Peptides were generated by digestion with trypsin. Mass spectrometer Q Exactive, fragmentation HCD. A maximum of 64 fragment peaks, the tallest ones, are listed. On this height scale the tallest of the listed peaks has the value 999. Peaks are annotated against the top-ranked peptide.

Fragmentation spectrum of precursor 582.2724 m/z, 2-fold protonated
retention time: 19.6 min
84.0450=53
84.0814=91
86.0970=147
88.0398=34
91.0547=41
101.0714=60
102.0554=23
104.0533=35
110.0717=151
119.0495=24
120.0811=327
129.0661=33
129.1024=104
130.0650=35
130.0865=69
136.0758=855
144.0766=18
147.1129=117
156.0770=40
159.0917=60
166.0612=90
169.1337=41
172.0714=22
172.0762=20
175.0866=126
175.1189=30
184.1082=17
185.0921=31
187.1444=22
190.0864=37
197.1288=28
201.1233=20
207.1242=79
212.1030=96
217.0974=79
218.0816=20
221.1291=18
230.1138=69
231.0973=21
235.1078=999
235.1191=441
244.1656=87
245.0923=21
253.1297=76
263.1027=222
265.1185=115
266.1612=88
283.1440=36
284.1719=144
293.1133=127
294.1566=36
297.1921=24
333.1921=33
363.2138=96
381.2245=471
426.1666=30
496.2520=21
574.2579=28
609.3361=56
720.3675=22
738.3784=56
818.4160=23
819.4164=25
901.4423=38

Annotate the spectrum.
147.1129: y1; 284.1719: y2; 381.2245: y3; 496.2520: y4; 609.3361: y5; 738.3784: y6; 901.4423: y7; 263.1027: b2; 426.1666: b3; 129.1024: y1-H2O; 130.0865: y1-NH3; 266.1612: y2-H2O; 363.2138: y3-H2O; 720.3675: y6-H2O; 245.0923: b2-H2O; 88.0398: a1; 235.1078: a2; 207.1242: internal-PH-CO; 235.1191: internal-PH; 265.1185: internal-YE-CO; 293.1133: internal-YE; 84.0450: Imm-E-H2O; 84.0814: Imm-K-NH3; 86.0970: Imm-L/I; 102.0554: Imm-E; 110.0717: Imm-H; 120.0811: Imm-F; 136.0758: Imm-Y

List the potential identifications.
DFYELDPHK (0.99)

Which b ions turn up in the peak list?
b2 and b3.

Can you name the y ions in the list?
y1, y2, y3, y4, y5, y6 and y7.

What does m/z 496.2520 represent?
Ion: y4. m/z: 496.2520. Corresponds to the last 4 residues (DPHK), charge 1+.

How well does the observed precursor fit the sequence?
Referenced to the computed m/z of 582.2720, the error is +0.7 ppm.